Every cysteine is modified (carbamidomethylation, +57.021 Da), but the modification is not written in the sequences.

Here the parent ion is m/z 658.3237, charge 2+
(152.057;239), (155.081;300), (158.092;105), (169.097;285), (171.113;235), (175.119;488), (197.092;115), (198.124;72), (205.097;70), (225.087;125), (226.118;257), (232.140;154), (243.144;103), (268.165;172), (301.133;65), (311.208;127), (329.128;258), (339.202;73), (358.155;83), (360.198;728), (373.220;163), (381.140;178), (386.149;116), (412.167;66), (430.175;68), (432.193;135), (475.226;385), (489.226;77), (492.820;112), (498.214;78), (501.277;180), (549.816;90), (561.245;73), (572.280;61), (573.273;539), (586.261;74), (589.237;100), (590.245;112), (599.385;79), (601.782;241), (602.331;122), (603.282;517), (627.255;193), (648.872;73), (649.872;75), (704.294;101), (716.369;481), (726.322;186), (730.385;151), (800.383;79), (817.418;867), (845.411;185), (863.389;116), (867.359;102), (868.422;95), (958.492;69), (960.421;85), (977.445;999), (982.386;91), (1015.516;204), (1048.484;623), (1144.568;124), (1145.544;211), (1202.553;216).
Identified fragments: 175.119 y(1) +R, 232.140 y(2) +G, 360.198 y(3) +Q, 475.226 y(4) +D, 603.282 y(5) +Q, 716.369 y(6) +I, 817.418 y(7) +T, 977.445 y(8) +C, 489.226 y(8)(2+), 1048.484 y(9) +A, 1145.544 y(10) +P, 573.273 y(10)(2+), 1202.553 y(11) +G, 601.782 y(11)(2+), 171.113 b(2) +IG, 268.165 b(3) +P, 339.202 b(4) +A, 158.092 y(1)-NH3, 586.261 y(5)-NH3, 800.383 y(7)-NH3, 960.421 y(8)-NH3, 311.208 a(4), 155.081 int. GP, 169.097 int. PA, 226.118 int. GPA, 329.128 int. PAC, 386.149 int. GPAC, 430.175 int. PACT
Proposed peptides:
#1 IGPACTIQDQGR | confident
Formula: C53H90N18O19S | Error: -1.7 ppm | Bonds covered: 11 of 11 | Protein's organism: Ruegeria pomeroyi | Precursor neutral mass: 1314.633 Da
Probable co-eluting peptide: AVEGLDQTGAPTR, 2+, precursor 657.84. Ions: 373.220 y(3), 501.277 y(5), 730.385 y(7), 845.411 y(8), 958.492 y(9), 1015.516 y(10)

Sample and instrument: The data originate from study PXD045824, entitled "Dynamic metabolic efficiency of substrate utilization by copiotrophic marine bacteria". Species in the dataset: Alteromonas macleodii and Ruegeria pomeroyi DSS-3. Recorded for this sample: strain: DSS-3; material: cells; medium: glucose + acetate. The protease here was trypsin. MS used: Orbitrap Fusion.